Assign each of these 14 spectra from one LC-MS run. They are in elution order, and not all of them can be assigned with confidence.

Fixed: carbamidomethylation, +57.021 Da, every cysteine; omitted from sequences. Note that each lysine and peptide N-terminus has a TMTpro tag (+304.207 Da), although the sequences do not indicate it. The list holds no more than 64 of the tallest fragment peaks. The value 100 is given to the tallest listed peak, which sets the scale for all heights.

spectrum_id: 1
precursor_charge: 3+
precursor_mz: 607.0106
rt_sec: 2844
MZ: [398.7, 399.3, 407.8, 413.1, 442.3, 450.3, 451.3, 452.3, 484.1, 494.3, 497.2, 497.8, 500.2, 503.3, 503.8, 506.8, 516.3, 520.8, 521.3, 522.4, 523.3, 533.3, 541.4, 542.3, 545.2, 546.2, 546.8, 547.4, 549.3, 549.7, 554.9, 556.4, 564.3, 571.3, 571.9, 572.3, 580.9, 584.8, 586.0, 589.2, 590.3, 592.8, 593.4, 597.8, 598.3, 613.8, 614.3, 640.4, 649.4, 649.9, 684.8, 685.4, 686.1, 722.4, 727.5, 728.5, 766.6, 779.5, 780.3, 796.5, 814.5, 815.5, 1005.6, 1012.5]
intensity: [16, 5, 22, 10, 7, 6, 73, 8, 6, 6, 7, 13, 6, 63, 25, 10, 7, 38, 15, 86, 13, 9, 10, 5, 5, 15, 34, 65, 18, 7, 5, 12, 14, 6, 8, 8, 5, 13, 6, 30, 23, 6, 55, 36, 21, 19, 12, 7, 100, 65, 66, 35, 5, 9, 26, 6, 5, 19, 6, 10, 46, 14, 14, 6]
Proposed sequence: HVSVSPEGEAAK
Estimated probability: 0.99
Interpreted peaks: {"b(10)++": 649.4, "y(2)": 522.4, "y(1)": 451.3, "b(11)++": 684.8, "y(7)++": 503.3, "y(3)": 593.4, "b(5)": 814.5, "b(7)++": 520.8, "y(8)++": 546.8, "b(4)": 727.5, "b(5)++": 407.8, "b(9)++": 613.8, "y(5)": 779.5, "b(8)++": 549.3, "b(5) M+1": 815.5, "y(7)": 1005.6, "b(5)-H2O": 796.5, "b(2)": 541.4, "y(4)": 722.4, "y(1) M+1": 452.3, "b(1)": 442.3, "b(4) M+1": 728.5, "y(7)-H2O++": 494.3, "y(5) M+1": 780.3}

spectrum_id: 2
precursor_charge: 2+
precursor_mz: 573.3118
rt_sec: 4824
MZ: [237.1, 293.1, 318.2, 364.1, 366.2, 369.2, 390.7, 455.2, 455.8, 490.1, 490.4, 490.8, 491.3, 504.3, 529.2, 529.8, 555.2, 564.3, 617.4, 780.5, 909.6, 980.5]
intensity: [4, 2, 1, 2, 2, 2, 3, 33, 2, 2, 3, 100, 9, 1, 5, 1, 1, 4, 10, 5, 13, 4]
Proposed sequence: QAIYEAF
Estimated probability: 0.99
Interpreted peaks: {"b(5)": 909.6, "b(3)": 617.4, "y(4)": 529.2, "b(4)": 780.5, "b(6)": 980.5, "precursor-H2O++": 564.3, "y(2)": 237.1, "y(3)": 366.2, "b(2)": 504.3}

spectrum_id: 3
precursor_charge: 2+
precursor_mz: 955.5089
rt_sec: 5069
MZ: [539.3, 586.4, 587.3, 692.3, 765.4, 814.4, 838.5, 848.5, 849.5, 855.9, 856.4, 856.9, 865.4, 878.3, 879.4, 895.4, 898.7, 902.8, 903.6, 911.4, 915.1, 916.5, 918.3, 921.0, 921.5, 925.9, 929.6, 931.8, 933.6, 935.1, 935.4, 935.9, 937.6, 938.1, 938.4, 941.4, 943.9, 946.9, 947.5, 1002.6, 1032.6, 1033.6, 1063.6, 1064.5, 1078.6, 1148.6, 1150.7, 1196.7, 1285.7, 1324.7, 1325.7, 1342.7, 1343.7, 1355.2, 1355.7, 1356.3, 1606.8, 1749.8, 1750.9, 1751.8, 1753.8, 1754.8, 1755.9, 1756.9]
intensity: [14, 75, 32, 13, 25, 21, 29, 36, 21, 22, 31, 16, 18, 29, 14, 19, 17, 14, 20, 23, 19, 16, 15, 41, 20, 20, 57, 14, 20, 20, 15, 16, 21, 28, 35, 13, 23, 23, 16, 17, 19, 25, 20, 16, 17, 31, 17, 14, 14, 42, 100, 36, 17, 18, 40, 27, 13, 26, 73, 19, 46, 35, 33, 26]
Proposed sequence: GSGWGVLAYEPLSNR
Estimated probability: 0.30
Interpreted peaks: {"y(5)": 586.4, "b(10)": 1324.7, "b(6)": 848.5, "y(5) M+1": 587.3, "y(7)": 878.3, "b(6) M+1": 849.5, "b(8)": 1032.6, "y(7) M+1": 879.4, "b(4)": 692.3}

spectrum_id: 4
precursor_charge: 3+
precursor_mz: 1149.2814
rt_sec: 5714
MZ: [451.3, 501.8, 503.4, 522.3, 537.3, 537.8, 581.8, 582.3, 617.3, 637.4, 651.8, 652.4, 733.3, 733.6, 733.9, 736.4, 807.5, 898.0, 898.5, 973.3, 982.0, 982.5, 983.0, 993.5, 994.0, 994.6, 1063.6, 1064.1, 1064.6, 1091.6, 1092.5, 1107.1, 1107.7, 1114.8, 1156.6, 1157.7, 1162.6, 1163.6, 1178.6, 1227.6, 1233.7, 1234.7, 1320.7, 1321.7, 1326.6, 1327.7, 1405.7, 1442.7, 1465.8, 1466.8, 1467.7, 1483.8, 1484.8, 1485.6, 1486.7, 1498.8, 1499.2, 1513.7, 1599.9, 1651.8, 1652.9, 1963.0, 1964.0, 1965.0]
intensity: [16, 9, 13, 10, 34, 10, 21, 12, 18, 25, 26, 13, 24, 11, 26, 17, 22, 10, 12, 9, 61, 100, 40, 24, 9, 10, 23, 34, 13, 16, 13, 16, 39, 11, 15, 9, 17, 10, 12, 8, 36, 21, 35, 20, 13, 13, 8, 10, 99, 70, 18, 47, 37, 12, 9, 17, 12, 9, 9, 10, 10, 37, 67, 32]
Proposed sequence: VVTEDATAAASYPAPVITDIYGEAVDAK
Estimated probability: 0.99
Interpreted peaks: {"y(16)++": 982.5, "b(12)-H2O": 1465.8, "b(12)-H2O M+1": 1466.8, "b(12)": 1483.8, "b(12) M+1": 1484.8, "y(16)": 1963.0, "b(10)": 1233.7, "b(11)": 1320.7, "y(3)": 637.4, "y(7)": 993.5, "b(4)": 733.3, "y(17)++ or a(8)": 1063.6, "y(5)": 807.5, "b(9)++": 581.8, "b(10) M+1": 1234.7, "b(11) M+1": 1321.7, "b(10)++": 617.3, "b(9)": 1162.6, "y(4)": 736.4, "b(8)": 1091.6, "y(1)": 451.3, "y(18)++": 1107.1, "y(8)": 1156.6, "b(2)": 503.4, "b(8) M+1": 1092.5, "y(20)++": 1178.6, "y(14)++": 898.5, "b(14)": 1651.8, "b(14) M+1": 1652.9, "y(2)": 522.3, "b(9) M+1": 1163.6, "y(8) M+1": 1157.7, "b(21)++": 1227.6, "b(25)++": 1405.7}

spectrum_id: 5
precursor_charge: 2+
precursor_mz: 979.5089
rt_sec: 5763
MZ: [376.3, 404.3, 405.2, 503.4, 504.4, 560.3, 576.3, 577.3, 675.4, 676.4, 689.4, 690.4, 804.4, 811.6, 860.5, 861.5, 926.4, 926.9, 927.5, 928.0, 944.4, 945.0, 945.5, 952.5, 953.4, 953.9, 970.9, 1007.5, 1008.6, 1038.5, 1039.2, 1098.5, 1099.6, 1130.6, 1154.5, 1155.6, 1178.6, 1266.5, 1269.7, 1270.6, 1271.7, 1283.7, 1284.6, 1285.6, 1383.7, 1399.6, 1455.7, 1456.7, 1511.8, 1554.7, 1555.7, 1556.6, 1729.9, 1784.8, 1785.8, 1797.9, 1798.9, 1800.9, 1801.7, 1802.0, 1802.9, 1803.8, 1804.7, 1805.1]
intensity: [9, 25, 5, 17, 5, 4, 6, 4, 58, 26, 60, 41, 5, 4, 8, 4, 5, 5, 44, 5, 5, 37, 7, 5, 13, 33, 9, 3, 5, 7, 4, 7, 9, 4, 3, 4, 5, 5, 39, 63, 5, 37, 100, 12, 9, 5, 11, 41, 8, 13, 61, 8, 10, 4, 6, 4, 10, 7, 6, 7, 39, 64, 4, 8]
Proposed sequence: VVGDGQFFDLGAWSR
Estimated probability: 0.99
Interpreted peaks: {"y(6)": 689.4, "b(4)": 675.4, "b(9)": 1269.7, "y(11)": 1283.7, "b(4) M+1": 676.4, "b(1)": 404.3, "b(2)": 503.4, "y(14)": 1554.7, "y(13)": 1455.7, "a(1)": 376.3, "b(6)": 860.5, "y(9)": 1098.5, "y(5)": 576.3, "y(11)-NH3": 1266.5, "b(2) M+1": 504.4, "y(7)": 804.4, "b(1) M+1": 405.2, "b(6) M+1": 861.5, "b(3)": 560.3, "b(7)": 1007.5, "b(8)": 1154.5}

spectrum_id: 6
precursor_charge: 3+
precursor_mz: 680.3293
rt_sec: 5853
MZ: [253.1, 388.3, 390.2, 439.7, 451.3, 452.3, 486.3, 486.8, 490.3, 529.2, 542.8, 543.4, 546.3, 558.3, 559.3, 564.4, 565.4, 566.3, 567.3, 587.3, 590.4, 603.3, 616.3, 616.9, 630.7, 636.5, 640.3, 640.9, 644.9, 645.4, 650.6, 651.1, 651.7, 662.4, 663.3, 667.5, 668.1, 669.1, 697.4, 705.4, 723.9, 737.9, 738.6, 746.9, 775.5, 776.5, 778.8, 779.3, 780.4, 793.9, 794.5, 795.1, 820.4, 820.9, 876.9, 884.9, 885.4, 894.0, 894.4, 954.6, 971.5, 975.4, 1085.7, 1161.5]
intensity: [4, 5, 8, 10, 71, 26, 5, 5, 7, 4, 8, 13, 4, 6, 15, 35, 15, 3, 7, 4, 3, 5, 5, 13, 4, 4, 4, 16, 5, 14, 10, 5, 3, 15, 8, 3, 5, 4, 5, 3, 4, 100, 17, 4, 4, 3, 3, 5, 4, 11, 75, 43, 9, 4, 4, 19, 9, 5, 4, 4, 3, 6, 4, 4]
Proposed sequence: FQQAVTDWEFTEYA
Estimated probability: 0.90
Interpreted peaks: {"b(12)-H2O++": 884.9, "b(8)++": 640.9, "b(5)++": 439.7, "b(11)-H2O++": 820.4, "b(4)++": 390.2, "b(13)++": 975.4, "b(12)++": 894.0, "y(2)": 253.1, "y(9)": 1161.5, "b(9)++": 705.4, "b(10)++": 778.8}

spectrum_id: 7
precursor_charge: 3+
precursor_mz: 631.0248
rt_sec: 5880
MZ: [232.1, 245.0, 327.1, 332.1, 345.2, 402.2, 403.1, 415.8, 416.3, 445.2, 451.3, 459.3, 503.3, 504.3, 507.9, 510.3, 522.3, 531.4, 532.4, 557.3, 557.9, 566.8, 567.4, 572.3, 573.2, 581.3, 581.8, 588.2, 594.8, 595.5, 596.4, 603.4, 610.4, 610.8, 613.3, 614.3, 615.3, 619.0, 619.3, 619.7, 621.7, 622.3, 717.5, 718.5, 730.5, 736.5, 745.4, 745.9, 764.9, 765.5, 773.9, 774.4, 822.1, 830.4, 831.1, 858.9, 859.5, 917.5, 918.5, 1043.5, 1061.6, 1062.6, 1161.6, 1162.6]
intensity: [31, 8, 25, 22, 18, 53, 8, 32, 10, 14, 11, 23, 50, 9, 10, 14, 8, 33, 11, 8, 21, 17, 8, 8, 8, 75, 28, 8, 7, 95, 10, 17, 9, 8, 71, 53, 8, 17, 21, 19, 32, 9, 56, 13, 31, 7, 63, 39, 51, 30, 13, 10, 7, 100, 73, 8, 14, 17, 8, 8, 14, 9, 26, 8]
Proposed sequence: ILWISDEVQTGLGR
Estimated probability: 0.99
Interpreted peaks: {"b(12)++": 830.4, "b(7)++": 581.3, "b(10)++": 745.4, "b(3)": 717.5, "y(4)": 402.2, "b(11)-H2O++": 764.9, "y(5)": 503.3, "b(2) or y(10)++": 531.4, "y(7)": 730.5, "y(2)": 232.1, "b(7)": 1161.6, "y(3)-H2O": 327.1, "b(5)++": 459.3, "y(3)": 345.2, "b(5)": 917.5, "y(10)": 1061.6, "y(8)": 859.5, "b(11)++": 773.9, "b(3) M+1": 718.5, "y(10) M+1": 1062.6, "y(5) M+1": 504.3, "y(4) M+1": 403.1, "b(13)++": 858.9, "y(11)++": 588.2, "b(5) M+1": 918.5, "y(10)-H2O": 1043.5, "y(10)-H2O++": 522.3, "b(7)-H2O++": 572.3, "b(7) M+1": 1162.6, "b(10)-H2O++": 736.5}

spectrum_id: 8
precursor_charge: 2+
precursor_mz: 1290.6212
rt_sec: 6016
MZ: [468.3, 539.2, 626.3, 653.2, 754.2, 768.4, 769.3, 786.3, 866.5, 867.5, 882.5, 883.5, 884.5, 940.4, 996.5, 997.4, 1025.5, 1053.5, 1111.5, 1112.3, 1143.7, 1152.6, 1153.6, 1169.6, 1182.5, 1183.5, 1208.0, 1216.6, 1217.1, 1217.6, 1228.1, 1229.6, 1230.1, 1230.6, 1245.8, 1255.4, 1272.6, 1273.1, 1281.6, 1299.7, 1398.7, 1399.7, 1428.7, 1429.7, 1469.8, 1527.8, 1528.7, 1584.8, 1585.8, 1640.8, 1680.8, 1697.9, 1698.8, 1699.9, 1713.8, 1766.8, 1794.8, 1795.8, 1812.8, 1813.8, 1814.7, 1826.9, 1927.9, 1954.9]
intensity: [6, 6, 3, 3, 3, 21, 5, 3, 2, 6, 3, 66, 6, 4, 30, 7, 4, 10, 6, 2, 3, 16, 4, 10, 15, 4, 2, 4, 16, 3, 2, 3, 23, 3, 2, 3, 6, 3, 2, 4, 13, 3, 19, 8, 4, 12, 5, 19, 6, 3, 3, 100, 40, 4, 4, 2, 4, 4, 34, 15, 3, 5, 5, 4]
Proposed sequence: YANDN[Deamidated]GIVFVADEIQSGFCR
Estimated probability: 0.99
Interpreted peaks: {"y(15)": 1697.9, "b(5)": 883.5, "y(15) M+1": 1698.8, "y(16)": 1812.8, "y(8)": 996.5, "b(4)": 768.4, "y(12)": 1428.7, "b(12)": 1584.8, "b(8)": 1152.6, "y(16) M+1": 1813.8, "y(10)": 1182.5, "b(10)": 1398.7, "y(13)": 1527.8, "b(7)": 1053.5, "y(12) M+1": 1429.7, "y(8) M+1": 997.4, "b(5) M+1": 884.5, "y(7)": 867.5, "y(9)": 1111.5, "b(1)": 468.3, "b(12) M+1": 1585.8, "b(14)": 1826.9, "b(4) M+1": 769.3, "y(13) M+1": 1528.7, "y(17)": 1927.9, "b(9)": 1299.7, "y(10) M+1": 1183.5, "b(6)": 940.4, "a(7)": 1025.5, "b(13)": 1713.8, "b(11)": 1469.8, "b(8) M+1": 1153.6, "y(16)-H2O": 1794.8, "b(15)": 1954.9, "y(5)": 626.3, "y(14)": 1640.8, "b(3)": 653.2, "y(15)-NH3": 1680.8, "y(6)": 754.2, "b(10) M+1": 1399.7, "y(9) M+1": 1112.3, "b(5)-NH3": 866.5}

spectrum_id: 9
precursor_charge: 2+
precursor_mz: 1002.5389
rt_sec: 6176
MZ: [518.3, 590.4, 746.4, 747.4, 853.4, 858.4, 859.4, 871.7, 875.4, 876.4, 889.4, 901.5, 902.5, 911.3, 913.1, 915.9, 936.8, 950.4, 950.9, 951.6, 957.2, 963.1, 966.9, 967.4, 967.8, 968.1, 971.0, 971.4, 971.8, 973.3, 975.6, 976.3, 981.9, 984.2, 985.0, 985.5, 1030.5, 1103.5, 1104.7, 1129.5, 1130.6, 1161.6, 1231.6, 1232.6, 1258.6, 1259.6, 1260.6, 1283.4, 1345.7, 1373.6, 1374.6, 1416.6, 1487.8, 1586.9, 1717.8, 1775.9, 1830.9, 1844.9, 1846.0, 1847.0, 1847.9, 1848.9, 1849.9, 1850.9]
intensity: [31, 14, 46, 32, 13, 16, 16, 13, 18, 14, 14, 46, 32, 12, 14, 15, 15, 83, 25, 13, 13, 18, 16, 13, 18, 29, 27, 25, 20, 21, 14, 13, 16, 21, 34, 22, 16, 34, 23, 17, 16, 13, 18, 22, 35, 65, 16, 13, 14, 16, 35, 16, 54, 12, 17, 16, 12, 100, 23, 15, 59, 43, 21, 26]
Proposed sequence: GGVIDEVEGALGWELR
Estimated probability: 0.90
Interpreted peaks: {"y(8)": 901.5, "b(5)": 746.4, "y(11)": 1258.6, "b(8)": 1103.5, "y(8) M+1": 902.5, "b(3)": 518.3, "b(8) M+1": 1104.7, "b(10)": 1231.6, "b(6)": 875.4, "y(10)": 1129.5, "y(12)": 1373.6, "y(9)": 1030.5, "y(10) M+1": 1130.6}

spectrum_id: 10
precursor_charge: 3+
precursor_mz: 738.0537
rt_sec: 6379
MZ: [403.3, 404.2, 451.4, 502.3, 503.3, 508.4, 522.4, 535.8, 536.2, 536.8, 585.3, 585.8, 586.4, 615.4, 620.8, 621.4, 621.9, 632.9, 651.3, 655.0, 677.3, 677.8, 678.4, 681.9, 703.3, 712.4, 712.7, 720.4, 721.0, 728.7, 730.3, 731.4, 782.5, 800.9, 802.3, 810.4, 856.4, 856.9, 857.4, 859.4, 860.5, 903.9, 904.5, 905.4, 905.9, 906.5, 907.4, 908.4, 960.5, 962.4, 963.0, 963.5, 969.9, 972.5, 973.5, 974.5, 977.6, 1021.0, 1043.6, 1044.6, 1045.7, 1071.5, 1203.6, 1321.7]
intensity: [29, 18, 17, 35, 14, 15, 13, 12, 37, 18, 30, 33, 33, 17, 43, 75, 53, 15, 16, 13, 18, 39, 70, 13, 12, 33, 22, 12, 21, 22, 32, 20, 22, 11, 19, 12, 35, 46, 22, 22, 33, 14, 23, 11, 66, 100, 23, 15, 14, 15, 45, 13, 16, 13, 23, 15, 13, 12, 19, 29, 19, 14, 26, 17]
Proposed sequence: LECEAYVAIEDIVIDR
Estimated probability: 0.90
Interpreted peaks: {"b(13)++": 905.9, "b(8)++": 620.8, "b(9)++": 677.8, "y(4)": 502.3, "b(12)++": 856.4, "y(6)": 730.3, "y(3)": 403.3, "y(7)": 859.4, "y(9)": 1043.6, "y(5)": 615.4, "b(14)++": 962.4, "y(4) M+1": 503.3, "y(8)": 972.5, "y(9)++": 522.4}

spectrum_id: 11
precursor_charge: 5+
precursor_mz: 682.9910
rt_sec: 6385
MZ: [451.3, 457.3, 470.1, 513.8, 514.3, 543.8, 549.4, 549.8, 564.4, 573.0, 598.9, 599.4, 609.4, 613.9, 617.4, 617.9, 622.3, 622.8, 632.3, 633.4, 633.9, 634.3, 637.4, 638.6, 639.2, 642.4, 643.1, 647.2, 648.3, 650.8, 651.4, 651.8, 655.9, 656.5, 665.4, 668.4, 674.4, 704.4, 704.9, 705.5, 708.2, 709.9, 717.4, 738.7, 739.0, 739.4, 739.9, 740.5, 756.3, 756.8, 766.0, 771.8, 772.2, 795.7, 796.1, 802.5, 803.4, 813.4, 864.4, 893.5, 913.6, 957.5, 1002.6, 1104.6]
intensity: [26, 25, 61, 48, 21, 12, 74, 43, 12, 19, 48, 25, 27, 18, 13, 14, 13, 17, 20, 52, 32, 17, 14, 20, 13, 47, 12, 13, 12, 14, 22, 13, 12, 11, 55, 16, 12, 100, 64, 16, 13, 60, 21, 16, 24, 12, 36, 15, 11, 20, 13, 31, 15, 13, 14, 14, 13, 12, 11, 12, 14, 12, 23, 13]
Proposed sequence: ALDLPVLAVSVEGDTFAPPGALDHLVGK picked at isotope +1
Estimated probability: 0.99
Interpreted peaks: {"y(18)+++": 709.9, "y(12)++": 739.9, "y(16)+++": 633.9, "y(20)+++": 771.8, "y(1)": 451.3, "b(4)": 717.4, "b(6)": 913.6}

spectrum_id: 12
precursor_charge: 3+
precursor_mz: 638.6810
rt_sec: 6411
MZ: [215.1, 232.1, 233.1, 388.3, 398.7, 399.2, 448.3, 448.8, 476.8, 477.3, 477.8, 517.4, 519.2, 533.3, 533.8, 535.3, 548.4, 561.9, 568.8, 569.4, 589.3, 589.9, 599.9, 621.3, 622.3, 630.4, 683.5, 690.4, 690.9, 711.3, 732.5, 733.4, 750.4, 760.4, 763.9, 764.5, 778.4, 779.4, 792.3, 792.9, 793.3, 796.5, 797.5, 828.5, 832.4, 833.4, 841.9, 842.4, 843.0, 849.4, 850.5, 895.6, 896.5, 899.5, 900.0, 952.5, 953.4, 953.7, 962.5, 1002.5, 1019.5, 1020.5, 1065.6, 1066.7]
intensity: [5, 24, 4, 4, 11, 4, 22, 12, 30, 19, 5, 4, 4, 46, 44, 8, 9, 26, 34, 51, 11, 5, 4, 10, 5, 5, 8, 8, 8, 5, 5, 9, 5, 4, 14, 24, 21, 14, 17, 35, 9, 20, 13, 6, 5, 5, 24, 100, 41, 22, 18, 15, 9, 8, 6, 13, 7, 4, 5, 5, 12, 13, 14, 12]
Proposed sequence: YASGLVGIAQDFGVNV
Estimated probability: 0.90
Interpreted peaks: {"b(14)++": 842.4, "b(8)++": 533.3, "b(13)++": 792.9, "b(9)++": 568.8, "b(7)++": 476.8, "y(2)": 232.1, "y(8)": 849.4, "b(6)++": 448.3, "y(7)": 778.4, "b(5)": 796.5, "b(6)": 895.6, "b(12)++": 763.9, "b(8)": 1065.6, "b(7)": 952.5, "b(5) M+1": 797.5, "y(10)": 1019.5, "b(5)++": 398.7, "b(6) M+1": 896.5, "b(11)++": 690.9, "b(4)": 683.5, "y(5)": 535.3, "b(7) M+1": 953.4, "y(10)-NH3": 1002.5, "y(9)": 962.5, "y(8)-NH3": 832.4, "y(2)-NH3": 215.1, "y(4)": 388.3, "y(5)-H2O": 517.4, "y(7)-H2O": 760.4}

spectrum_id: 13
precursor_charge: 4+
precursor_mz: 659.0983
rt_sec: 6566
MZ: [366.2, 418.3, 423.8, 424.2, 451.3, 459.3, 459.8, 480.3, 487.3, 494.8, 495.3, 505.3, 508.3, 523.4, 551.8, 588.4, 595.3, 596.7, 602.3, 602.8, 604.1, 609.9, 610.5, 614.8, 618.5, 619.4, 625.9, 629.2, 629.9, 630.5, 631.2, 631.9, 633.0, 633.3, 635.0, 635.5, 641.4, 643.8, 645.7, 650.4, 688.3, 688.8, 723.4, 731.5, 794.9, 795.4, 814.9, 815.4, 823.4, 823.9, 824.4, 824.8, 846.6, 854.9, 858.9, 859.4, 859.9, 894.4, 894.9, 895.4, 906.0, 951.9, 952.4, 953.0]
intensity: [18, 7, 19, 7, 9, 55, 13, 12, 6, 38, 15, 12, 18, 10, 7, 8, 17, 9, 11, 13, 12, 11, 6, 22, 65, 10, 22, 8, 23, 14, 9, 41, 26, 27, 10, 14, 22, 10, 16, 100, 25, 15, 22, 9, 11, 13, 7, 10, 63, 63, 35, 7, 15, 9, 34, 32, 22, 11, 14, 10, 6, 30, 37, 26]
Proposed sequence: not identified

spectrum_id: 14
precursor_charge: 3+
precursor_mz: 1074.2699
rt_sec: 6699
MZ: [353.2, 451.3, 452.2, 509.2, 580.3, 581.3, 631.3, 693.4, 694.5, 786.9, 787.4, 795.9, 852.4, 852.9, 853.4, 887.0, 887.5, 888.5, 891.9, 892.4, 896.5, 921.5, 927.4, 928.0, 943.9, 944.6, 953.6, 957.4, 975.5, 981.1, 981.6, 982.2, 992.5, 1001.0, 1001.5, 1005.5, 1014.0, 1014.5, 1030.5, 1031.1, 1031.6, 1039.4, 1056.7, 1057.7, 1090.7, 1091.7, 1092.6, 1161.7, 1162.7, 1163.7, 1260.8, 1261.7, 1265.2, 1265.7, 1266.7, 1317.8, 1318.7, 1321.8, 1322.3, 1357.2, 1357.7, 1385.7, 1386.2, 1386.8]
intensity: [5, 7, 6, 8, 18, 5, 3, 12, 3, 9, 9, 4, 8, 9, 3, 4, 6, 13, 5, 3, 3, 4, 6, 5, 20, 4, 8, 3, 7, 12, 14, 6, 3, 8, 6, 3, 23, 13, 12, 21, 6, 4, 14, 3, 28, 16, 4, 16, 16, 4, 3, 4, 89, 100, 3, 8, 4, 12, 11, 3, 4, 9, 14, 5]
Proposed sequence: VVGTEWN[Deamidated]AVESLISLGVAPTGVADVK
Estimated probability: 0.80
Interpreted peaks: {"y(8)": 1090.7, "b(8)": 1162.7, "y(9)": 1161.7, "b(25)++": 1386.2, "y(19)-H2O++": 1056.7, "b(17)++ or y(18)++": 1030.5, "b(16)++ or y(17)++": 981.1, "y(23)-H2O++": 1322.3, "b(13)++": 852.9, "y(11)": 1317.8, "y(7)-H2O": 975.5, "y(1)": 451.3, "y(11) M+1": 1318.7, "b(8) M+1": 1163.7, "b(9)": 1261.7, "y(10)": 1260.8}

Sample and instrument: Species sampled: Streptomyces formicae. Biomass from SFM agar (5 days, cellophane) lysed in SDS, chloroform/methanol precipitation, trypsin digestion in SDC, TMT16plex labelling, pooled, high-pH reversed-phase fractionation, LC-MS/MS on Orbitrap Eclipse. Sample details: material: whole-cell biomass; medium: SFM agar; time: 5 days growth. The proteins underwent trypsin digestion. Instrument: Orbitrap Eclipse, CID. Low-resolution MS/MS; allow 0.5 m/z on fragment masses.